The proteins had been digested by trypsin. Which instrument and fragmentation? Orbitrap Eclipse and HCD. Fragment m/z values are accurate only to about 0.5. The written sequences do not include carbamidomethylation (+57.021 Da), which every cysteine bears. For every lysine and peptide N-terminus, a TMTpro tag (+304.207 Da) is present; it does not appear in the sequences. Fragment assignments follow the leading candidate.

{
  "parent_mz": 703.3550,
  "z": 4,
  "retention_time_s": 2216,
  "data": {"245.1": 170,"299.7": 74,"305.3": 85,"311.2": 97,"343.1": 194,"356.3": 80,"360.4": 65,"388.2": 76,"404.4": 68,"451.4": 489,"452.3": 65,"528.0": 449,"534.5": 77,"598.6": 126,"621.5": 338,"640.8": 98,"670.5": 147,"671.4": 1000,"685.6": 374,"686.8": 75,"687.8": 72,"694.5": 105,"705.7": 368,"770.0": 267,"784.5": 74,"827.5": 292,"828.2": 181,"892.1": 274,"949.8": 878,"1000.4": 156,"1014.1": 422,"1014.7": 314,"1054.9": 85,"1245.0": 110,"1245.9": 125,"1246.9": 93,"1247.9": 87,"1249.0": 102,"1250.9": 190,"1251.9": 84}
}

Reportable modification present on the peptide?
Yes, the following: oxidation on M18.

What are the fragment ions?
299.7	y2²⁺
404.4	b1
451.4	y1
452.3	y1+i
528.0	b7²⁺
598.6	y2
640.8	b9²⁺ or b3-NH3
685.6	y3
686.8	y3+i
705.7	b10²⁺
770.0	b11²⁺
784.5	y4
827.5	b12²⁺
892.1	b13²⁺
949.8	b14²⁺
1014.1	b15²⁺
1054.9	b7 or b16-H2O²⁺

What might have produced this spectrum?
- VPRPTAQPEEEDEDEVSM[+15.9949]K [99%]

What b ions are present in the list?
b1, b7, b10, b11, b12, b13, b14 and b15.

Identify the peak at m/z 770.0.
Peak at m/z 770.0, assigned b11²⁺: the first 11 residues (VPRPTAQPEEE), charge 2+.